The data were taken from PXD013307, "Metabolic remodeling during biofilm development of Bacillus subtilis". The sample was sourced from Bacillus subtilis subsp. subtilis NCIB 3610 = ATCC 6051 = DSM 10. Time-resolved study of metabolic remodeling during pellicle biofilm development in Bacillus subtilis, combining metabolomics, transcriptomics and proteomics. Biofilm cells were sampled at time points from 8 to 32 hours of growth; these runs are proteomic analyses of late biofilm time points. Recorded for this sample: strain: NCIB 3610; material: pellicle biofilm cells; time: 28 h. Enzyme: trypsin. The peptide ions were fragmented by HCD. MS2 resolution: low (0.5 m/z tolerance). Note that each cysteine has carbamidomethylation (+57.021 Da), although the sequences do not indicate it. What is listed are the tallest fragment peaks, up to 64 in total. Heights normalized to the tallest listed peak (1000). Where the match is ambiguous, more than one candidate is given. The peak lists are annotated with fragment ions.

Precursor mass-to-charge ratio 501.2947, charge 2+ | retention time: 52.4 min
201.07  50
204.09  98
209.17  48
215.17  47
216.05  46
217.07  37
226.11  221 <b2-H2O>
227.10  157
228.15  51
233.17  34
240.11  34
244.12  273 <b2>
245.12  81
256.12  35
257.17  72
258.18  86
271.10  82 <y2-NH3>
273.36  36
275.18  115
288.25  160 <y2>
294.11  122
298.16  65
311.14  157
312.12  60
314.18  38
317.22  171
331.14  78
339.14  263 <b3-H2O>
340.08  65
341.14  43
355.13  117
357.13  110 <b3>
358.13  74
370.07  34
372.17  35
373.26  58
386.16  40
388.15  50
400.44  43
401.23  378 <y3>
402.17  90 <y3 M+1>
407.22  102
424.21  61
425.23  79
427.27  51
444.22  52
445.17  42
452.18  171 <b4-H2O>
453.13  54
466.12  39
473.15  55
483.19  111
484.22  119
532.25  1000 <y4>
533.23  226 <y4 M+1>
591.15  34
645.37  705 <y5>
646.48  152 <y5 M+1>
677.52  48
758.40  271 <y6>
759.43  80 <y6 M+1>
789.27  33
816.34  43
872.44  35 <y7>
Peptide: ENLLMLIR
Confidence: 0.99
Molecular formula: C44H80N12O12S; Theoretical neutral mass: 1000.5739 Da; Precursor error: +0.9 ppm; Share of listed intensity explained: 57%; Bond coverage: 6 of 7; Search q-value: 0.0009